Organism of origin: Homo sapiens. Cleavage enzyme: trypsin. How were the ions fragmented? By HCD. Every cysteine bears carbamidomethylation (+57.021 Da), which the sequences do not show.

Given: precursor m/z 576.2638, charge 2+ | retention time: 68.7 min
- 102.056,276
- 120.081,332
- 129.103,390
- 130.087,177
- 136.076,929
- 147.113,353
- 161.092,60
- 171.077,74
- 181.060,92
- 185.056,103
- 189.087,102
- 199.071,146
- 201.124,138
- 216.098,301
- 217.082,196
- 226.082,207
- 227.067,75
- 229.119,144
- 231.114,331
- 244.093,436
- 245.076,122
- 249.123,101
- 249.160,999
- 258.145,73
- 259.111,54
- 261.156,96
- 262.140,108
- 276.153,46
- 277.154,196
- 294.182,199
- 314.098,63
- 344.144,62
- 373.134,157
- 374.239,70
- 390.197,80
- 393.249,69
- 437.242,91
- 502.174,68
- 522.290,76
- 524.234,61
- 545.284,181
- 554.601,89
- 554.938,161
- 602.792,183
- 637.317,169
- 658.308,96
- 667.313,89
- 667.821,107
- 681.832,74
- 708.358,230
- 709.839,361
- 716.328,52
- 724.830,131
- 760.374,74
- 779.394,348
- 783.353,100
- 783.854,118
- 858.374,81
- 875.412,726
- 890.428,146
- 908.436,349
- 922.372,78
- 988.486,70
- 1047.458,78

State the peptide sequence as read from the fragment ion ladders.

The precursor ion at m/z 576.2638 carries charge 2+, so its neutral mass is 1150.513 Da.

y series, reading in from the C-terminus, initial value water plus a proton (19.018):
y1 147.113: +128.095 = K
y2 294.182: +147.069 = F
y3 393.249: +99.067 = V
y4 522.290: +129.041 = E
y5 637.317: +115.027 = D
y6 708.358: +71.041 = A
y7 779.394: +71.036 = A
y8 908.436: +129.042 = E
Intact peptide (MH+) less the final y ion: 243.08 = tentatively D + Q, or E + N, or G + W, order unknown

In the b series, reading runs from the N-terminus and begins at a proton (1.007):
b2 244.093: +243.086 = tentatively D + Q, or E + N, or G + W, order unknown
b3 373.134: +129.041 = E

These steps get as far as <243.086>EAADEVFK, leaving the gaps open.

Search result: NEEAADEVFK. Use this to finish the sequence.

243.086: NE, 243.086 by calculation
Whole peptide: calculated 1150.514 Da, measured 1150.513.

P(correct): 0.99
Annotation: y1 at 147.11, y2 at 294.18, y3 at 393.25, y4 at 522.29, y5 at 637.32, y6 at 708.36, y7 at 779.39, y7++ at 390.20, y8 at 908.44, b2 at 244.09, b3 at 373.13, y1-H2O at 129.10, y1-NH3 at 130.09, y2-NH3 at 277.15, y8-H2O at 890.43, b2-H2O at 226.08, b2-NH3 at 227.07, a2 at 216.10, internal DEV at 344.14, imm. E at 102.06, imm. F at 120.08